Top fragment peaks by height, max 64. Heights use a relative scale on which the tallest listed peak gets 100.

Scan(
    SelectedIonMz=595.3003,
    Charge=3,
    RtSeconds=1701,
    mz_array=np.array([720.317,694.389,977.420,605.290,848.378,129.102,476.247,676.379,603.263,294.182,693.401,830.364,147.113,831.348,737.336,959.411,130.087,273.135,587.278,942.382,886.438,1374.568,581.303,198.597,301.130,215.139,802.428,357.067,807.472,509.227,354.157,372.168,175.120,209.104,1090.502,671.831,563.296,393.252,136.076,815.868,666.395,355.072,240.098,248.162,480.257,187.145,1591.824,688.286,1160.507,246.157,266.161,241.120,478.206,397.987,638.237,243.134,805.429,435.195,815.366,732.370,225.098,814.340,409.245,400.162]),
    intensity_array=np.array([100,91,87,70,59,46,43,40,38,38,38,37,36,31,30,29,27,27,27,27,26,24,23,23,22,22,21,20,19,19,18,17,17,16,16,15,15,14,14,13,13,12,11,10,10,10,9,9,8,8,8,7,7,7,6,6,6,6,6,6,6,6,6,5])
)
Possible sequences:
1) KHDVTIIEQDEETAR (prob. 0.99)
Modifications: none
Molecular formula: C74H122N22O29
Intensity explained: 53%
From protein: Trk system potassium uptake protein TrkA (trkA, A0A0B7GYY9)
Residues: 23-37
Peaks accounted for:
| m/z | ion |
|---|---|
| 720.317 | y6+ |
| 694.389 | b6+ |
| 977.420 | y8+ |
| 605.290 | y5+ |
| 848.378 | y7+ |
| 476.247 | y4+ |
| 676.379 | b6-H2O+ |
| 830.364 | y7-H2O+ |
| 831.348 | y7-NH3+ |
| 959.411 | y8-H2O+ |
| 587.278 | y5-H2O+ |
| 581.303 | b5+ |
| 215.139 | TI internal |
| 807.472 | b7+ |
| 175.120 | y1+ |
| 1090.502 | y9+ |
| 563.296 | b5-H2O+ |
| 666.395 | a6+ |
| 480.257 | b4+ |
| 187.145 | TI-CO internal |
| 246.157 | y2+ |
| 266.161 | b2+ |
| 243.134 | IE internal |
Further peaks fit a co-eluting peptide: HYAHIDC(cam)PGHADYVK, 3+, precursor 594.94. Ions: y1+ 147.113, b2+ 301.130, b3+ 372.168, y3+ 409.245, b4+ 509.227, y6+ 732.370, b6+ 737.336, y8+ 886.438, b12+ 1374.568

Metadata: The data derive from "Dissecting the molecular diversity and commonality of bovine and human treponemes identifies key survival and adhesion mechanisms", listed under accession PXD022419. The sample: organism: Treponema phagedenis; material: cell pellet. Protease: trypsin. Instrument | Q Exactive.